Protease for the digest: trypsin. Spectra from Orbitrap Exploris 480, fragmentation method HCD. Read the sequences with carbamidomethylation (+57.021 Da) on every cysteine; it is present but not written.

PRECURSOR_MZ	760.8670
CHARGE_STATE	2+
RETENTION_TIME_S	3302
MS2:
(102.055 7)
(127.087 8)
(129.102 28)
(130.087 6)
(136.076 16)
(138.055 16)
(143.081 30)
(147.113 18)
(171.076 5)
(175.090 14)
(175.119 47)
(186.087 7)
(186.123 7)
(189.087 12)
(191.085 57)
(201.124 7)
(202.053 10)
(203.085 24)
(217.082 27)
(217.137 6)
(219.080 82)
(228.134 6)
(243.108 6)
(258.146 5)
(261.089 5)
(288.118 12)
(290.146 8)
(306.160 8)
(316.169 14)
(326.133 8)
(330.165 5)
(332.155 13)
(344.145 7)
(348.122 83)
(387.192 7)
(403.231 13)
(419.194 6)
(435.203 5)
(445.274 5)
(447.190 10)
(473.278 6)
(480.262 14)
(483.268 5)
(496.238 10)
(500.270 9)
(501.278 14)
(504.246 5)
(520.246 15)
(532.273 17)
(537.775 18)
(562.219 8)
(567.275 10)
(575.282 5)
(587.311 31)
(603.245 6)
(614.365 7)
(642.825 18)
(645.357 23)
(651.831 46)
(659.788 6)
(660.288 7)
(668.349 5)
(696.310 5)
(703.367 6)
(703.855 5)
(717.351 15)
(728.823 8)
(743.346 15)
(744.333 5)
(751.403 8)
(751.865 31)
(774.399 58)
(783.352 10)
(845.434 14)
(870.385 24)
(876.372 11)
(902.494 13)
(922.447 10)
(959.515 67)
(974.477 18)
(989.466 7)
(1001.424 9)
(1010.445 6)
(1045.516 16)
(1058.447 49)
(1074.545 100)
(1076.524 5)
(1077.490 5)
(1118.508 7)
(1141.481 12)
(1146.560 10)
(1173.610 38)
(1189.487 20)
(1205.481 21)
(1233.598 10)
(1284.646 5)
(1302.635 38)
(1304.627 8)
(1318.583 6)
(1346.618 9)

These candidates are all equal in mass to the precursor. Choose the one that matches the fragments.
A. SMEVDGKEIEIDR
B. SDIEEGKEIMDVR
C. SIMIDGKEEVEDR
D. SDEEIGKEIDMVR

Best fit: A
Totals of matched b and y ions: 23 for A, 5 for B, 6 for C and 4 for D.

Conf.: 99%
Identified fragments: imm(E) = 102.055, y1 = 175.119, int GK = 186.123, a2 = 191.085, b2 = 219.080, int KE = 258.146, int ME = 261.089, y2 = 290.146, int EVD-18 = 326.133, int EVD = 344.145, b3 = 348.122, y3 = 403.231, a4 = 419.194, b4 = 447.190, y8^2 = 480.262, int KEIE = 500.270, y4 = 532.273, y9^2 = 537.775, b5 = 562.219, y10^2 = 587.311, y11-18^2 = 642.825, y5 = 645.357, y11^2 = 651.831, y12^2 = 717.351, precursor-18^2 = 751.865, y6 = 774.399, b8 = 876.372, y7 = 902.494, y8 = 959.515, b9 = 989.466, y9 = 1074.545, b10 = 1118.508, y10 = 1173.610, y11-18 = 1284.646, b12 = 1346.618
Likely interfering peptide: AMIM(ox)GMSSEAGYEK [z=2] - y1 = 147.113, b2 = 203.085, b3 = 316.169, y4 = 496.238, y5 = 567.275, y7 = 783.352, y8 = 870.385, y9 = 1001.424, y10 = 1058.447, y11 = 1205.481